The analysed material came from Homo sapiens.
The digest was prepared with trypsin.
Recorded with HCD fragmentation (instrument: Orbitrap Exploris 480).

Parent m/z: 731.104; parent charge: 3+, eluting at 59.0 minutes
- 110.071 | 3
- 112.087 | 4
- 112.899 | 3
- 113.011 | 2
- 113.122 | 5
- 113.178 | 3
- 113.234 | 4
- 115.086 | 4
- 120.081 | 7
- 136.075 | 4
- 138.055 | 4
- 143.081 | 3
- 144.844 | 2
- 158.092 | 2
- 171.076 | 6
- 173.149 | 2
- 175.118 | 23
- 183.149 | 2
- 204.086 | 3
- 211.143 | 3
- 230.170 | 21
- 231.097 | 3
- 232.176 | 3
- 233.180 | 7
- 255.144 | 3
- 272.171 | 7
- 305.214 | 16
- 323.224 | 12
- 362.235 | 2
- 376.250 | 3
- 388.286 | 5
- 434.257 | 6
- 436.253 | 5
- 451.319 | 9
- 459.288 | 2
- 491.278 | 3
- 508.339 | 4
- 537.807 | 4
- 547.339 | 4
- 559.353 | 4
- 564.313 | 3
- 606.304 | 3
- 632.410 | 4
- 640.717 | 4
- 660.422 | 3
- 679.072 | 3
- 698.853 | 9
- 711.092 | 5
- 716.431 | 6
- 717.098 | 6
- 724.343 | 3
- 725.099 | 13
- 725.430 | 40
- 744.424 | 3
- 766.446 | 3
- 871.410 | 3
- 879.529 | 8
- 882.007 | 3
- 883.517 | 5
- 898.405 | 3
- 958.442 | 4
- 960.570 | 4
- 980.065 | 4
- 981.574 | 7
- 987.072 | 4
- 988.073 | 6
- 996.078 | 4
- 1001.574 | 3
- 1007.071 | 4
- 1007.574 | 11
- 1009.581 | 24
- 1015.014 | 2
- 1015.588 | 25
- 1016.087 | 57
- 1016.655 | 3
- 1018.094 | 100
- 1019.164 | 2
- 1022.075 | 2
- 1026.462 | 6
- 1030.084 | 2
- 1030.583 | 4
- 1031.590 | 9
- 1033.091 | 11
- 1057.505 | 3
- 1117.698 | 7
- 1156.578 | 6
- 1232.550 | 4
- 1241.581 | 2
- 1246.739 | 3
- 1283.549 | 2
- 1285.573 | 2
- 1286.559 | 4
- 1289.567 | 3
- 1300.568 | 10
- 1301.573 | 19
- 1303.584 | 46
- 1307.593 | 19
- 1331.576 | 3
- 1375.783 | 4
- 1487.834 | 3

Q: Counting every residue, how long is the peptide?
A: Residues: 14.

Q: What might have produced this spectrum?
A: (+304.21)-ELLREETGAALK(+304.21)PR (confidence 99%)

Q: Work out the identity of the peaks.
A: y1+ = 175.118, y2+ = 272.171, y7+ = 1016.655, y8+ = 1117.698, y8++ = 559.353, y9+ = 1246.739, y10+ = 1375.783, y11++ = 766.446, y13++ = 879.529, b1+ = 434.257, b2+ = 547.339, b3+ = 660.422, b6++ = 537.807, b11+ = 1487.834, b11++ = 744.424, b12++ = 960.570, y1-NH3+ = 158.092, y2-NH3+ = 255.144, precursor-H2O+++ = 725.099, precursor-NH3+++ = 725.430, R-NH3 immonium = 112.087, cleaved tag = 305.214

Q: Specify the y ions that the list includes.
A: y1, y2, y7, y8, y9, y10, y11 and y13.

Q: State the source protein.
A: Collagen alpha-1(XVIII) chain (COL18A1, P39060), residues 675 to 688.

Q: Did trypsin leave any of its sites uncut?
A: 1 in total, after R4.

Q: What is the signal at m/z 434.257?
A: mz=434.257; ion=b1+; description=the first residue (E), charge 1+